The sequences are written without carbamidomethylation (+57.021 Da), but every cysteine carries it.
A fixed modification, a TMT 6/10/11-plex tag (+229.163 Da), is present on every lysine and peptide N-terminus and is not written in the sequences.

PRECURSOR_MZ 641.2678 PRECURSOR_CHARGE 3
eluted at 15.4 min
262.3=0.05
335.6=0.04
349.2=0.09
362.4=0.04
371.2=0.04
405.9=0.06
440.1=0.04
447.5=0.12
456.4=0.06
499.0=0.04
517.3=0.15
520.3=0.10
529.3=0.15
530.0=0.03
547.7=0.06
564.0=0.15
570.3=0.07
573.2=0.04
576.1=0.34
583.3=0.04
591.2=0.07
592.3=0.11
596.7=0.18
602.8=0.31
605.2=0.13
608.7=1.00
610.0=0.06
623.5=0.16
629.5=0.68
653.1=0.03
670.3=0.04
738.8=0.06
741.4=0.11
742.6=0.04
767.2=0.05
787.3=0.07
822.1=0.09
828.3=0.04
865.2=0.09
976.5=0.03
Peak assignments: [(262.3, "y2 +SR"), (349.2, "y3 +S"), (517.3, "y5 +PA"), (865.2, "y7 +S(ph)T(ph)"), (547.7, "y9^2 +TQ"), (591.2, "y10^2 +S"), (583.3, "b3 +HDT"), (741.4, "b5 +SA"), (371.2, "b5^2"), (828.3, "b6 +S"), (529.3, "b8^2 +TQ"), (787.3, "b12^2"), (767.2, "y7-98"), (499.0, "y9-98^2"), (456.4, "b7-18^2"), (520.3, "b8-18^2"), (564.0, "b9-98^2"), (822.1, "b13-18^2"), (608.7, "parent-98^3"), (742.6, "b5 13C")]
Rank 1: HDTSASTQS(ph)T(ph)PASSR
How sure: about even, 60%
Other contenders: HDTSAST(ph)QST(ph)PASSR, less likely, 15%; HDTSAS(ph)TQST(ph)PASSR, less likely, 15%
Too few site-determining ions to place the modification firmly.
Protein match: Spectrin beta chain, non-erythrocytic 1 (Sptbn1, Q62261) | Position in protein: 2310-2324

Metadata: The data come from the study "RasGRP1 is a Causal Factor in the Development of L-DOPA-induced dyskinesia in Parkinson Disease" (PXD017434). Derived from Mus musculus. Recorded for this sample: material: striatum; treatment: L-DOPA; extract: phosphopeptide enrichment (Fe-NTA). The digest was prepared with trypsin. The fragmentation method was CID, and the measurements were made on Orbitrap Fusion. Fragments were measured at unit resolution, so match them within 0.5 m/z.